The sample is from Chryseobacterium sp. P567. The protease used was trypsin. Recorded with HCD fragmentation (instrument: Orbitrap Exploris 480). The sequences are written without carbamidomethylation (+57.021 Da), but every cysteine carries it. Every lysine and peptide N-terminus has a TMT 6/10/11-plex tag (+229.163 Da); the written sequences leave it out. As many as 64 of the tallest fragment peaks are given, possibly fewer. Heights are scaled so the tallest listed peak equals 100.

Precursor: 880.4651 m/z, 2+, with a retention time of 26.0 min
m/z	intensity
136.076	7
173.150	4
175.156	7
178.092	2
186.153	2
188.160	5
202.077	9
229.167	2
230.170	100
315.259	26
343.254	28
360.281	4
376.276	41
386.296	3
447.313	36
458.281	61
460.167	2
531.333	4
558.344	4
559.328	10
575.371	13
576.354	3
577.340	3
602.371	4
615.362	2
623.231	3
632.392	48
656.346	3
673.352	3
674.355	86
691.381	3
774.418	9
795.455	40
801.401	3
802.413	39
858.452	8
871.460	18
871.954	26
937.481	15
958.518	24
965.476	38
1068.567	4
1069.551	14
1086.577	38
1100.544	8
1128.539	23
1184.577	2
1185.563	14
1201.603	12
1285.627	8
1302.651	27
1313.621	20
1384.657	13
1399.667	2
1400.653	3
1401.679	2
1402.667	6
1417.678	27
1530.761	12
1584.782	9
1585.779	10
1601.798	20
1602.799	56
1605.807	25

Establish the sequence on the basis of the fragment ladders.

The precursor at m/z 880.4651, charge 2+, has a neutral mass of 1758.916 Da.

y ions, from the C-terminus, starting at water plus a proton (19.018):
y1 376.276: +357.258 = K(+229.16)
y2 447.313: +71.037 = A
y3 575.371: +128.058 = Q
y4 632.392: +57.021 = G
y5 795.455: +163.063 = Y
y6 958.518: +163.063 = Y
y7 1086.577: +128.059 = Q
y8 1201.603: +115.026 = D
y9 1302.651: +101.048 = T
y10 1417.678: +115.027 = D
From the end of the y ladder to the whole peptide (MH+): 342.24 = L/I with the terminal +229.16

b series, N-terminal end first, starting from the mass of a proton (1.007):
b1 343.254: +342.247 = L/I with the terminal +229.16
b2 458.281: +115.027 = D
b3 559.328: +101.047 = T
b4 674.355: +115.027 = D
b5 802.413: +128.058 = Q
b6 965.476: +163.063 = Y
b7 1128.539: +163.063 = Y
b8 1185.563: +57.024 = G
b9 1313.621: +128.058 = Q
b10 1384.657: +71.036 = A
(MH+ - H2O) less the final b ion: 357.26 = K(+229.16)

The peptide assignment is IDTDQYYGQAK, for which the calculated mass is 1758.919 Da. The ladders do not distinguish L from I.

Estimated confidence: firm, 99%
Annotation: 376.276 (y1) | 447.313 (y2) | 575.371 (y3) | 632.392 (y4) | 795.455 (y5) | 958.518 (y6) | 1086.577 (y7) | 1201.603 (y8) | 1302.651 (y9) | 1417.678 (y10) | 343.254 (b1) | 458.281 (b2) | 559.328 (b3) | 674.355 (b4) | 802.413 (b5) | 965.476 (b6) | 1128.539 (b7) | 1185.563 (b8) | 1313.621 (b9) | 1384.657 (b10) | 558.344 (y3-NH3) | 615.362 (y4-NH3) | 1069.551 (y7-NH3) | 1184.577 (y8-NH3) | 1285.627 (y9-NH3) | 1399.667 (y10-H2O) | 1400.653 (y10-NH3) | 656.346 (b4-H2O) | 315.259 (a1) | 531.333 (a3) | 774.418 (a5) | 937.481 (a6) | 1100.544 (a7) | 871.460 (p-H2O^2) | 871.954 (p-NH3^2) | 460.167 (int(DTDQ)) | 136.076 (immonium Y) | 230.170 (cleaved tag)